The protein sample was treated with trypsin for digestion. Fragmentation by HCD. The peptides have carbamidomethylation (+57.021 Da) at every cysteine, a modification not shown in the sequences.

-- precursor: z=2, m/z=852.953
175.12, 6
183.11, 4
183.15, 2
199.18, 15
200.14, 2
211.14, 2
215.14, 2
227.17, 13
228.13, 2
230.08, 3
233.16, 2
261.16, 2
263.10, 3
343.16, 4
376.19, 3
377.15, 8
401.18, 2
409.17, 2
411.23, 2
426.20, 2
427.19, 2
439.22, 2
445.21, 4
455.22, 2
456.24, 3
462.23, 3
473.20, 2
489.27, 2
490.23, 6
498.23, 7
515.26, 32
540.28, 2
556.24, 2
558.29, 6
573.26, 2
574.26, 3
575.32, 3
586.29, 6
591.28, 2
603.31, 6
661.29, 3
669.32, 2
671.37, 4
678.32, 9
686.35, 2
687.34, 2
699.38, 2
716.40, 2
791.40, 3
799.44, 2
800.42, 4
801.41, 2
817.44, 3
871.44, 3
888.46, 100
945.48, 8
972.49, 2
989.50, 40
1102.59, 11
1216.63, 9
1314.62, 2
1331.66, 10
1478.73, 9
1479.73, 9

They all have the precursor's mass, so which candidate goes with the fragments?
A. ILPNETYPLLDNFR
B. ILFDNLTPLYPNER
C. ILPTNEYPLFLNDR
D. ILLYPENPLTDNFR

B = ILFDNLTPLYPNER. A count of matched b and y ions gives 3 for A, 15 for B, 3 for C and 3 for D.

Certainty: very high
Interpreted peaks: y1 = 175.12, y4 = 515.26, y5 = 678.32, y6 = 791.40, y7 = 888.46, y8 = 989.50, y9 = 1102.59, y10 = 1216.63, y11 = 1331.66, y12 = 1478.73, b2 = 227.17, b4 = 489.27, b5 = 603.31, b6 = 716.40, b7 = 817.44, y3-17 = 401.18, y4-17 = 498.23, y5-17 = 661.29, y7-17 = 871.44, y11-17 = 1314.62, b5-17 = 586.29, b6-17 = 699.38, b7-18 = 799.44, b7-17 = 800.42, a2 = 199.18, a5 = 575.32, internal PL-28 = 183.15, internal NL-28 = 200.14, internal PL = 211.14, internal LT = 215.14, internal NL = 228.13, internal DN = 230.08, internal LF-28 = 233.16, internal LF = 261.16, internal FD = 263.10, internal DNL = 343.16, internal LFD = 376.19, internal FDN = 377.15, internal LFDN = 490.23, y12 iso1 = 1479.73